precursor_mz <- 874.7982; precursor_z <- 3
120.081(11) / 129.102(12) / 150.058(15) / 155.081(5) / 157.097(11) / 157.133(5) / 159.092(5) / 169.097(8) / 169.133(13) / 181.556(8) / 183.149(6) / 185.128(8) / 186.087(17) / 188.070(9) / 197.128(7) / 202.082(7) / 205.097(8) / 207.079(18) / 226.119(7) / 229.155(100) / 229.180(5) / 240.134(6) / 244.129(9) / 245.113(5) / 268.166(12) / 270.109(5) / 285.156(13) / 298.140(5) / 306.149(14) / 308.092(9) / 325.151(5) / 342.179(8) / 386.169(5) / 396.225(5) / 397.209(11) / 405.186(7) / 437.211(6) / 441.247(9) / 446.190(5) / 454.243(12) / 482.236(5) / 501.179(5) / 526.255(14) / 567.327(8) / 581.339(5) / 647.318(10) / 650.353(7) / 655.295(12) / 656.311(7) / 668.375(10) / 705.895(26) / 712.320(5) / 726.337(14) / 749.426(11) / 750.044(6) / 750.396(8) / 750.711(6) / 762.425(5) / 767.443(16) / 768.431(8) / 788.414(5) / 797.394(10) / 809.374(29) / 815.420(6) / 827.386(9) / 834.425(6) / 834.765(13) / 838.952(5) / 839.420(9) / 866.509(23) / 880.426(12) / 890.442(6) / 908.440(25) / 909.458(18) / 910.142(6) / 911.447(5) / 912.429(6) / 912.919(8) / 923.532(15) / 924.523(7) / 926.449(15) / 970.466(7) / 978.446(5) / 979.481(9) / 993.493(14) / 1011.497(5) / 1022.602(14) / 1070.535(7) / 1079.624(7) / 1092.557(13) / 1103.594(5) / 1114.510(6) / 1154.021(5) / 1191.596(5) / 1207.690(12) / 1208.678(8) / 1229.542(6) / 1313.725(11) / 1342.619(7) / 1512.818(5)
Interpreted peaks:
150.058  y1 +M
207.079  y2 +G
306.149  y3 +V
647.318  y7
1512.818  y15
185.128  b2 +IA
839.420  b8
1011.497  b10 +AT
838.952  b16++
993.493  b10-H2O
1092.557  b11-H2O
157.133  a2
Suggested sequence: IAPVAEEEATVPNNKITVVGVGQVGM
P(correct): 0.90
Modified residues: none
Error: -0.3 ppm
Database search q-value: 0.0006
Protein: L-lactate dehydrogenase B chain (LDHB, P07195)
Protein positions: 9-34
Termini: one end was not made by the enzyme
Order not shown by the fragments: I1-A2, P3-E8, A9-T10, P12-I16, T17-V19, G20-Q23

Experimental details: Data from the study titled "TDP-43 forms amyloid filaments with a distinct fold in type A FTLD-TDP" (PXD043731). Material from Homo sapiens was analysed. The sample was digested using chymotrypsin. Spectra from Orbitrap Eclipse, fragmentation method HCD.